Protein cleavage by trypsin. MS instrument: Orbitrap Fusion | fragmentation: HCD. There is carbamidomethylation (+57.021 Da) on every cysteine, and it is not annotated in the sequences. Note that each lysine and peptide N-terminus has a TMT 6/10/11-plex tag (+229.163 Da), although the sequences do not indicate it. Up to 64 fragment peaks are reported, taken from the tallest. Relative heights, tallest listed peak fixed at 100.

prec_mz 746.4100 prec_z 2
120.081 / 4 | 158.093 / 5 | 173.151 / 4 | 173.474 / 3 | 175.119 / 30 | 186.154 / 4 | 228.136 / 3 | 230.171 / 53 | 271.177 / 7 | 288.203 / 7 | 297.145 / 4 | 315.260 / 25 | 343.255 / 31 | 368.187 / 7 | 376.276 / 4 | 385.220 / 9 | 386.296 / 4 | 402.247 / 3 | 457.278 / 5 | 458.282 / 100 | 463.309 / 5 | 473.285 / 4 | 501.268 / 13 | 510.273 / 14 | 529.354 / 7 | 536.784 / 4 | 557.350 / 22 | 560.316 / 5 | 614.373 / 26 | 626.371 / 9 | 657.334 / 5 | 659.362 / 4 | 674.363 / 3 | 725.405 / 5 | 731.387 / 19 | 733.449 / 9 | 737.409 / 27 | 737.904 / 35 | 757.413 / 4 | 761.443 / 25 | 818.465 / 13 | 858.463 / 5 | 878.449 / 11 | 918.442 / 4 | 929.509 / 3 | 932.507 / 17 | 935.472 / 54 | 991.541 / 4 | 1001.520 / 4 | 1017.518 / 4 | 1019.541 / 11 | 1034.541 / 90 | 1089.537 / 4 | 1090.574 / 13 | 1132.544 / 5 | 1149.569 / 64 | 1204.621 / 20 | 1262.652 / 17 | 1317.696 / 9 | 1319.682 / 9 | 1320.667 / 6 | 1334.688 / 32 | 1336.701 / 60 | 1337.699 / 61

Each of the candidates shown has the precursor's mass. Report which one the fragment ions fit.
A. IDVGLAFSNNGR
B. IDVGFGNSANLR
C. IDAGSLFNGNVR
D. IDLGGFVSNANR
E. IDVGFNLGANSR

It's B: IDVGFGNSANLR. Matching the b and y ions to the spectrum gives 10 for A, 22 for B, 6 for C, 6 for D and 12 for E.

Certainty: firm, 99%
Assigned peaks:
mz,ion
120.081,imm F
158.093,y1-NH3
175.119,y1
228.136,NL internal
230.171,intact tag
271.177,y2-NH3
288.203,y2
315.260,a1
343.255,b1
385.220,y3-NH3
402.247,y3
458.282,b2
473.285,y4
529.354,a3
557.350,b3
560.316,y5
614.373,b4
657.334,y6-NH3
674.363,y6
731.387,y7
733.449,a5
737.409,precursor-H2O 2+
737.904,precursor-NH3 2+
761.443,b5
818.465,b6
878.449,y8
918.442,y9-NH3
932.507,b7
935.472,y9
991.541,a8
1001.520,b8-H2O
1017.518,y10-NH3
1019.541,b8
1034.541,y10
1090.574,b9
1132.544,y11-NH3
1149.569,y11
1204.621,b10
1317.696,b11